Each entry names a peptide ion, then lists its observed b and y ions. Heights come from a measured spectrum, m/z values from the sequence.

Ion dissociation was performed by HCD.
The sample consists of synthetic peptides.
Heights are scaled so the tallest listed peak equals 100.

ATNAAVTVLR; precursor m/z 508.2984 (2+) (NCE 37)
BEGIN PEAKS
173.092; I=16 = b2
175.119; I=33 = y1
287.135; I=23 = b3
288.203; I=8 = y2
358.172; I=12 = b4
387.271; I=11 = y3
429.209; I=3 = b5
488.319; I=62 = y4
587.388; I=83 = y5
658.425; I=100 = y6
729.462; I=52 = y7
843.505; I=49 = y8
944.552; I=2 = y9
END PEAKS

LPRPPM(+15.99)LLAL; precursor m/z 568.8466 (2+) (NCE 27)
BEGIN PEAKS
132.102; I=13 = y1
203.139; I=40 = y2
211.144; I=2 = b2
316.223; I=6 = y3
354.697; I=31 = b6(2+)
367.245; I=9 = b3
411.239; I=100 = b7(2+)
429.307; I=2 = y4
467.781; I=94 = b8(2+)
503.299; I=99 = b9(2+)
512.305; I=11 = y9(2+)
708.386; I=26 = b6
770.448; I=9 = y7
821.470; I=65 = b7
926.549; I=4 = y8
934.554; I=52 = b8
1005.591; I=20 = b9
1023.602; I=6 = y9
END PEAKS

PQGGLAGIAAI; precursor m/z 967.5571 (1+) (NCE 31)
BEGIN PEAKS
226.119; I=90 = b2
283.140; I=47 = b3
340.162; I=62 = b4
453.246; I=84 = b5
524.283; I=90 = b6
581.304; I=100 = b7
694.388; I=89 = b8
765.425; I=62 = b9
836.462; I=31 = b10
END PEAKS

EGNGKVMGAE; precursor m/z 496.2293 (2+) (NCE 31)
BEGIN PEAKS
148.060; I=100 = y1
187.071; I=4 = b2
219.098; I=20 = y2
276.119; I=10 = y3
407.159; I=9 = y4
585.299; I=4 = b6
634.323; I=8 = y6
691.344; I=13 = y7
716.340; I=6 = b7
805.387; I=8 = y8
844.398; I=9 = b9
862.409; I=6 = y9
END PEAKS

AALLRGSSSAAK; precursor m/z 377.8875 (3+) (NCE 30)
BEGIN PEAKS
143.081; I=22 = b2
147.113; I=36 = y1
218.150; I=23 = y2
289.187; I=5 = y3
376.219; I=3 = y4
382.206; I=6 = y8(2+)
438.749; I=47 = y9(2+)
495.291; I=100 = y10(2+)
530.809; I=54 = y11(2+)
607.305; I=5 = y7
843.468; I=31 = b9
914.505; I=9 = b10
END PEAKS

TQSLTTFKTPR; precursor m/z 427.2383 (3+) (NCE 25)
BEGIN PEAKS
230.114; I=18 = b2
272.172; I=3 = y2
317.146; I=1 = b3
324.695; I=2 = y5(2+)
373.219; I=7 = y3
375.219; I=4 = y6(2+)
425.743; I=17 = y7(2+)
482.285; I=8 = y8(2+)
501.314; I=7 = y4
525.801; I=100 = y9(2+)
589.830; I=10 = y10(2+)
648.383; I=6 = y5
749.430; I=5 = y6
850.478; I=7 = y7
END PEAKS

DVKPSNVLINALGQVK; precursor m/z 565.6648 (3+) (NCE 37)
BEGIN PEAKS
147.113; I=15 = y1
215.103; I=8 = b2
246.181; I=28 = y2
321.166; I=6 = b6(2+)
343.198; I=6 = b3
370.701; I=8 = b7(2+)
374.240; I=10 = y3
431.261; I=92 = y4
440.250; I=1 = b4
483.785; I=1 = b9(2+)
544.345; I=59 = y5
576.325; I=2 = b11(2+)
615.382; I=47 = y6
641.325; I=91 = b6
729.425; I=96 = y7
740.394; I=100 = b7
842.509; I=47 = y8
853.478; I=32 = b8
955.594; I=8 = y9
966.562; I=2 = b9
END PEAKS

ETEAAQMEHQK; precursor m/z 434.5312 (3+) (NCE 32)
BEGIN PEAKS
147.113; I=19 = y1
206.619; I=4 = y3(2+)
231.098; I=20 = b2
271.140; I=28 = y4(2+)
275.171; I=35 = y2
336.660; I=9 = y5(2+)
360.140; I=4 = b3
400.690; I=12 = y6(2+)
412.230; I=54 = y3
436.208; I=55 = y7(2+)
471.727; I=27 = y8(2+)
536.248; I=6 = y9(2+)
541.273; I=44 = y4
672.313; I=100 = y5
800.372; I=21 = y6
871.409; I=19 = y7
942.446; I=8 = y8
END PEAKS

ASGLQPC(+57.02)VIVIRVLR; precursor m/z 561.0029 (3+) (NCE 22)
BEGIN PEAKS
159.076; I=4 = b2
329.182; I=9 = b4
457.241; I=13 = b5
612.884; I=100 = y10(2+)
676.913; I=36 = y11(2+)
733.455; I=3 = y12(2+)
761.966; I=17 = y13(2+)
805.482; I=2 = y14(2+)
END PEAKS

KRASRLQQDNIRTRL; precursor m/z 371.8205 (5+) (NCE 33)
BEGIN PEAKS
132.102; I=11 = y1
222.140; I=2 = b4(2+)
238.157; I=9 = b6(3+)
273.180; I=30 = y4(2+)
280.844; I=2 = b7(3+)
288.203; I=9 = y2
300.190; I=5 = b5(2+)
329.722; I=34 = y5(2+)
339.193; I=24 = y8(3+)
356.732; I=35 = b6(2+)
386.743; I=100 = y6(2+)
389.251; I=38 = y3
420.762; I=56 = b7(2+)
444.257; I=76 = y7(2+)
484.791; I=6 = b8(2+)
500.618; I=12 = y12(3+)
508.286; I=24 = y8(2+)
524.297; I=37 = y13(3+)
542.305; I=7 = b9(2+)
572.315; I=11 = y9(2+)
628.857; I=6 = y10(2+)
END PEAKS

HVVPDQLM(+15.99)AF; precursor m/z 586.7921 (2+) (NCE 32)
BEGIN PEAKS
166.086; I=43 = y1
237.123; I=22 = y2
274.645; I=4 = b5(2+)
336.203; I=39 = b3
338.674; I=24 = b6(2+)
384.159; I=11 = y3
395.216; I=37 = b7(2+)
548.283; I=16 = b5
676.341; I=100 = b6
789.425; I=54 = b7
837.381; I=7 = y7
936.461; I=18 = b8
1007.498; I=8 = b9
END PEAKS

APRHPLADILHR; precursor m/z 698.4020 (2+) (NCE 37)
BEGIN PEAKS
169.097; I=5 = b2
175.119; I=100 = y1
312.178; I=9 = y2
325.198; I=40 = b3
425.262; I=4 = y3
429.733; I=20 = b8(2+)
462.257; I=16 = b4
467.777; I=5 = y8(2+)
486.275; I=7 = b9(2+)
536.307; I=6 = y9(2+)
538.346; I=80 = y4
611.346; I=5 = b11(2+)
614.357; I=15 = y10(2+)
653.373; I=4 = y5
662.883; I=3 = y11(2+)
672.394; I=4 = b6
724.410; I=5 = y6
743.431; I=5 = b7
837.494; I=5 = y7
858.458; I=82 = b8
934.547; I=82 = y8
971.542; I=12 = b9
1071.606; I=39 = y9
1084.626; I=23 = b10
1221.685; I=12 = b11
END PEAKS

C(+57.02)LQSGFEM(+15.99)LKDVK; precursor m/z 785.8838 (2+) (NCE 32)
BEGIN PEAKS
147.113; I=38 = y1
246.181; I=68 = y2
274.122; I=100 = b2
361.208; I=29 = y3
402.181; I=59 = b3
489.213; I=12 = b4
489.303; I=25 = y4
602.387; I=16 = y5
649.326; I=4 = y11(2+)
663.297; I=6 = b11(2+)
705.869; I=4 = y12(2+)
749.423; I=13 = y6
878.465; I=20 = y7
1025.534; I=7 = y8
1082.555; I=40 = y9
1169.587; I=70 = y10
1297.646; I=35 = y11
1325.586; I=20 = b11
END PEAKS